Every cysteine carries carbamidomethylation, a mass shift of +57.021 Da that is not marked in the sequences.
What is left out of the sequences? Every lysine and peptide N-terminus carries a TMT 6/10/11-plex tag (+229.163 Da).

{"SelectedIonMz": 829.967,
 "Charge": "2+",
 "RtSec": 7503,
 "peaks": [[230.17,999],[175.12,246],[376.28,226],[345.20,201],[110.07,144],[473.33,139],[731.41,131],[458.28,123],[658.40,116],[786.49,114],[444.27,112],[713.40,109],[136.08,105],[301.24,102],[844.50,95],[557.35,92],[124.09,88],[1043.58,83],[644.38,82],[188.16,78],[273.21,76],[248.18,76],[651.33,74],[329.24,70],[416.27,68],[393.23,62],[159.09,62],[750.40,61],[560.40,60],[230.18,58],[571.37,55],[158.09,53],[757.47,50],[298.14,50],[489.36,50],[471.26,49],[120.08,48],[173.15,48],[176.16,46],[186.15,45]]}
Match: VELSVSGQNLLDR
Confidence: secure
Next best: none
Modifications: only the fixed ones; Calculated mass: 1657.9202 Da; Explained intensity: 42%; Cleavages seen: 7 of 12; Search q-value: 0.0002; Observed mass: 1657.919 Da; Order taken from the database: G7-D12
Ions assigned: {"cleaved tag": 230.17, "y1": 175.12, "b2": 458.28, "b4": 658.40, "a1": 301.24, "b6": 844.50, "b1": 329.24, "b3": 571.37, "y1-17": 158.09, "b5": 757.47}
Likely co-fragmented peptide: DVLSSLPM(ox)KPCPEAIK, 3+, precursor 830.14. Ions: y1 376.28, b2 444.27, y2 489.36, b3 557.35, y3 560.40, b4 644.38, b5 731.41, y5 786.49, y7 1043.58

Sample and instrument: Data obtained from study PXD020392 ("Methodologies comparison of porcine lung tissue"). The sample under study is from Sus scrofa domesticus. Experimental condition: material: lung tissue; tmt mix: control and hydrogen sulfide inhalation lung samples; fraction: fraction 4. Protease: trypsin. How were the spectra acquired? On Orbitrap Fusion Lumos, using HCD.